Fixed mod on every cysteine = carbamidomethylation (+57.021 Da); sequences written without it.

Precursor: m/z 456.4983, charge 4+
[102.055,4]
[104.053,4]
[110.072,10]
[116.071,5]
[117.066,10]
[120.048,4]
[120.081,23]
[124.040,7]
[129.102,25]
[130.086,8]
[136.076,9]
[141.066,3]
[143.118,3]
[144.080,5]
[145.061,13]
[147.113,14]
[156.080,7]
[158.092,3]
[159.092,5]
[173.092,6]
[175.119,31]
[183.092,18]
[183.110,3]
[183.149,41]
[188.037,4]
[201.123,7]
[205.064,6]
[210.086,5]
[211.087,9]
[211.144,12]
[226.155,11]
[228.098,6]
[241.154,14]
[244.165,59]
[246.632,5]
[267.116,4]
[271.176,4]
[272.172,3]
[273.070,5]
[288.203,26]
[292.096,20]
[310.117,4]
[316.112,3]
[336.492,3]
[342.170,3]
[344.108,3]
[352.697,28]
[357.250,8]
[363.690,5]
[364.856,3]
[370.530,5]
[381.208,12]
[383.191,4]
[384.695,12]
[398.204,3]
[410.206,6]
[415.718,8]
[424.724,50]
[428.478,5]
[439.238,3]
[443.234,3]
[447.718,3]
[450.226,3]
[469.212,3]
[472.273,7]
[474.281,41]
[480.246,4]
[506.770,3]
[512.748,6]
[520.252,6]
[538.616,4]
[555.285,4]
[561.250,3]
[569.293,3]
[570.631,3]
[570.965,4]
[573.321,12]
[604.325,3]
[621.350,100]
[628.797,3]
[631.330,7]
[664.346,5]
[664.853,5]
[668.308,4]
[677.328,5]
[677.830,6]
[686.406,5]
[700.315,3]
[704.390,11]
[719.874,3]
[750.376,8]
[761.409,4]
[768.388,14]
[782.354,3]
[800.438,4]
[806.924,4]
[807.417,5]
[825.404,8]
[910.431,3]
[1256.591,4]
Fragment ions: 110.072 -> imm H, 120.081 -> imm F, 129.102 -> y1-18, 130.086 -> y1-17, 147.113 -> y1, 183.149 -> a2, 211.144 -> b2, 226.155 -> y2-18, 244.165 -> y2, 357.250 -> y3, 383.191 -> internal PIGN[Deamidated], 443.234 -> y11^3, 472.273 -> y4, 520.252 -> internal PIGN[Deamidated]H, 569.293 -> b10^2, 570.631 -> y15^3, 570.965 -> y15^3 M+1, 573.321 -> y5, 664.346 -> y11^2, 664.853 -> y11^2 M+1, 686.406 -> y6, 750.376 -> y13^2, 800.438 -> y7, 806.924 -> y14^2
Ranked matches:
- LPIGN[Deamidated]HFDKNITDIPK (0.70)
- LPIGNHFDKN[Deamidated]ITDIPK (0.20)
The peaks do not settle the modification site.
From protein: NADH dehydrogenase [ubiquinone] 1 alpha subcomplex assembly factor 4 (Ndufaf4, Q9D1H6)
Location: 94-109

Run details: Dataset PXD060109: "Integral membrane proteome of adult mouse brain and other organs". The sample material stems from Mus musculus. The sample: genotype: wild type; material: heart; extract: integral membrane fraction (carbonate-extracted); time: adult. Digested with trypsin.